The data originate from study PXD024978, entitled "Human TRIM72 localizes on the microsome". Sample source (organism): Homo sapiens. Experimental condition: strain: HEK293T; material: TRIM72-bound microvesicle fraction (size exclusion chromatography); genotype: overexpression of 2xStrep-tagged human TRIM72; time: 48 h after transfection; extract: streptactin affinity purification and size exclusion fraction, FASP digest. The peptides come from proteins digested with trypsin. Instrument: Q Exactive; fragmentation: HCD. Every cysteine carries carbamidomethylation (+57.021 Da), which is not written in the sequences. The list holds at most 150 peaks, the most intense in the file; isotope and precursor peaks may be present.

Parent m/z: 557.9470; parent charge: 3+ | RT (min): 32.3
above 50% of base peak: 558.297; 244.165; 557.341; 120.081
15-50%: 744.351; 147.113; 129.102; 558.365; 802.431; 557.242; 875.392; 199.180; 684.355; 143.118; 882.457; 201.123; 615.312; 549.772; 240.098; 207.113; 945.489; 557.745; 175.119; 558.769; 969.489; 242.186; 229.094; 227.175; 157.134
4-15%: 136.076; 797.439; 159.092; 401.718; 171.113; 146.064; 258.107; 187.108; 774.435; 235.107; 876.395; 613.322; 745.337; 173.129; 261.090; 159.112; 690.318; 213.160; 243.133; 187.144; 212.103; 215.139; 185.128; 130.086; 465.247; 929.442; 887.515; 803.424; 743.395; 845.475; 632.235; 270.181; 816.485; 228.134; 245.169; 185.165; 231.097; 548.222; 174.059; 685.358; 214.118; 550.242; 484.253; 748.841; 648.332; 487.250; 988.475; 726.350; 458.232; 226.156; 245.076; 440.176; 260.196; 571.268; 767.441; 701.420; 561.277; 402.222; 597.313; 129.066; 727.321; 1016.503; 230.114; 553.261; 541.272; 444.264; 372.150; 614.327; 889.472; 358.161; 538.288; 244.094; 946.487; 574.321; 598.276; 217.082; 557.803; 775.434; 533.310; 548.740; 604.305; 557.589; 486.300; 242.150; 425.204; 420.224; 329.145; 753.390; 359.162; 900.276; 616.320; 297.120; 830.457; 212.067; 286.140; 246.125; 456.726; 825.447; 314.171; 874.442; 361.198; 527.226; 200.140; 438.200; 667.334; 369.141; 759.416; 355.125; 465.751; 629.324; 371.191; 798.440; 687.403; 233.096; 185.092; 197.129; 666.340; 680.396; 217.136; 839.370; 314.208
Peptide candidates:
#1 LLEQEALMEQQDPK	99%
Formula: C71H118N18O26S | Calculated monoisotopic mass: 1670.8185 Da | Share of listed intensity explained: 25% | Cleavages seen: 9 of 13 | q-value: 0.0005 | From protein: Formin-like protein 2 (FMNL2, Q96PY5) | Position in protein: 1002-1015 | Species: Homo sapiens | Measured neutral mass: 1670.819 Da | Order taken from the database: E3-E5, Q11-D12
Marked peaks: 147.113 y1, 244.165 y2, 487.250 y4, 615.312 y5, 744.351 y6, 875.392 y7, 438.200 y7²⁺, 988.475 y8, 227.175 b2, 613.322 b5, 684.355 b6, 797.439 b7, 129.102 y1-H2O, 130.086 y1-NH3, 226.156 y2-H2O, 727.321 y6-NH3, 666.340 b6-H2O, 667.334 b6-NH3, 199.180 a2, 314.171 internal EAL, 329.145 internal QEA, 371.191 internal LEQ, 372.150 internal QQD, 245.169 y2 isotope, 614.327 b5 isotope, 616.320 y5 isotope, 685.358 b6 isotope, 798.440 b7 isotope, 876.395 y7 isotope
Likely co-fragmented peptide: AVDEAADALLK (2+, m/z 558.30): 171.113 b2, 260.196 y2, 286.140 b3, 701.420 y7, 830.457 y8, 945.489 y9, 969.489 b10